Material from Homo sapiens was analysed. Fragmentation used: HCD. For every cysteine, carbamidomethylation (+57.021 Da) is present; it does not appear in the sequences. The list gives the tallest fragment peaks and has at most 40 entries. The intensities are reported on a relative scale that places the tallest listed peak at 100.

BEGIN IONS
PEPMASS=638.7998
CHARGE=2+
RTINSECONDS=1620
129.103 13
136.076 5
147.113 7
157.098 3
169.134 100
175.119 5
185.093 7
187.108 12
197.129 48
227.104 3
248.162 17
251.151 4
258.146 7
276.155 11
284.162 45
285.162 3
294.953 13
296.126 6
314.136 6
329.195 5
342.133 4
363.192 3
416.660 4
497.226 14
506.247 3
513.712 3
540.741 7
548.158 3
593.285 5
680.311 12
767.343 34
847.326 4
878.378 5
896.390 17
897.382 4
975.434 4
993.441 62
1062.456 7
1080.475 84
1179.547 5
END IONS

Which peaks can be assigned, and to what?
129.10 [y1-H2O]; 147.11 [y1]; 157.10 [internal SP-CO]; 169.13 [a2]; 185.09 [internal SP]; 187.11 [internal VS]; 197.13 [b2]; 227.10 [internal PE]; 258.15 [y2-H2O]; 276.16 [y2]; 284.16 [b3]; 296.13 [internal SPE-H2O]; 314.14 [internal SPE]; 497.23 [y9(2+)]; 506.25 [y4]; 540.74 [y10(2+)]; 593.29 [y5]; 680.31 [y6]; 767.34 [y7]; 878.38 [y8-H2O]; 896.39 [y8]; 975.43 [y9-H2O]; 993.44 [y9]; 1062.46 [y10-H2O]; 1080.48 [y10]; 1179.55 [y11]

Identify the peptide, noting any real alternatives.
1) PVSPESSSTEEK: 99%

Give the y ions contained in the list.
y1, y2, y4, y5, y6, y7, y8, y9, y10 and y11.

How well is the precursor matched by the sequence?
Error +1.6 ppm vs. calculated m/z 638.7988.

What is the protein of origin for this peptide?
Sequestosome-1 (SQSTM1, Q13501), residues 270 to 281.

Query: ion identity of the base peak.
The peak at m/z 169.134 comes from a2, that is, the first 2 residues (PV), charge 1+, minus CO.